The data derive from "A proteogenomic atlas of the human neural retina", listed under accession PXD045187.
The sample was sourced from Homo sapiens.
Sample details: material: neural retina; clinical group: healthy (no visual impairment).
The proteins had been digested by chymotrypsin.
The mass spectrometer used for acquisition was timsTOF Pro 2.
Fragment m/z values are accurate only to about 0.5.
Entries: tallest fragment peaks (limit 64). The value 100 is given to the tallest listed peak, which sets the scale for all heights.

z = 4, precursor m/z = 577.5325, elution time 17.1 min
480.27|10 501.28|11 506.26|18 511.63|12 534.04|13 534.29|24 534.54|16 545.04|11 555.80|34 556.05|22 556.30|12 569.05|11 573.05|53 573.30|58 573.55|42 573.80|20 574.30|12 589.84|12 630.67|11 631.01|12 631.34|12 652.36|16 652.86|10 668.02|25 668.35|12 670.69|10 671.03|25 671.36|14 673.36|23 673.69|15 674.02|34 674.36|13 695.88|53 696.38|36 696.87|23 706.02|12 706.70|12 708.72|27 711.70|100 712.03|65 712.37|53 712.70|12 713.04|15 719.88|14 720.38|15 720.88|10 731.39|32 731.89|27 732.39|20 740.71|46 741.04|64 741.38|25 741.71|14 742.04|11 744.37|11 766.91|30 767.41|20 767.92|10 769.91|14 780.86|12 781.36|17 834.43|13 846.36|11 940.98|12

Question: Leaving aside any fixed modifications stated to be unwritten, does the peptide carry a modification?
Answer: None.

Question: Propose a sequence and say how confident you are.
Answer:
#1 SSDQNDKAASAAREELKEARM | 0.99

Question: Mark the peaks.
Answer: 506.26: y4, 695.88: y12^2, 731.39: y13^2, 766.91: y14^2, 711.70: y19^3, 741.04: y20^3, 846.36: b8, 780.86: b15^2, 573.30: precursor-H2O^4

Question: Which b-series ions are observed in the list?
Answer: b8 and b15.

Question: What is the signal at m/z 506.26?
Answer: The signal at m/z 506.26 is annotated y4: the last 4 residues (EARM), charge 1+.

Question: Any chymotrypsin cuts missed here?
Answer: 1 missed, following L16.